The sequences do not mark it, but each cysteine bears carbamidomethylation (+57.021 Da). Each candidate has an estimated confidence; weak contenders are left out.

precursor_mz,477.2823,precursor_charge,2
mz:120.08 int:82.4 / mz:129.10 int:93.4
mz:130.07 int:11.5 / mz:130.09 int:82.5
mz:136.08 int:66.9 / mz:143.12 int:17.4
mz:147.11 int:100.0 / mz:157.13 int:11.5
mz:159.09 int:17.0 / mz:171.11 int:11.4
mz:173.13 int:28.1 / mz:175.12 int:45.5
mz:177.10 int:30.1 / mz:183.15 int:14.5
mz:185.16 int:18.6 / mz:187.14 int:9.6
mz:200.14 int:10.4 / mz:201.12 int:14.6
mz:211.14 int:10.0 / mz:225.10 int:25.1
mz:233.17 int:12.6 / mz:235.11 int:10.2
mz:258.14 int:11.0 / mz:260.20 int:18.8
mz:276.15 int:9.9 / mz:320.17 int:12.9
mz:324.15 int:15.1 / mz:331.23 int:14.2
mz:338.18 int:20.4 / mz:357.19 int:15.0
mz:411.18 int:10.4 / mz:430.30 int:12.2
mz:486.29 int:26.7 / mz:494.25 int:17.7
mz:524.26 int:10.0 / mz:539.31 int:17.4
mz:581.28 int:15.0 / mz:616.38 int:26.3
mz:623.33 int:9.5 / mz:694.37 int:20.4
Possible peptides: {"LSHWVAIK": "99%"}
Modified residues: none
Monoisotopic mass: 952.5494 Da
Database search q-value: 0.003
Precursor neutral mass: 952.550 Da
Specificity: one end was not made by the enzyme
Stretches of unproven order: L1-S2
Ion assignments: 147.11 is y1; 129.10 is y1-18; 130.09 is y1-17; 173.13 is a2; 616.38 is y5; 338.18 is b3; 694.37 is b6; 260.20 is y2; 494.25 is internal HWVA; 159.09 is imm. W; 357.19 is internal WVA; 201.12 is b2; 331.23 is y3; 320.17 is b3-18; 430.30 is y4; 411.18 is internal SHW; 524.26 is b4; 623.33 is b5

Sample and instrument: The proteins underwent trypsin digestion. MS2 spectra: HCD, acquired on Q Exactive HF.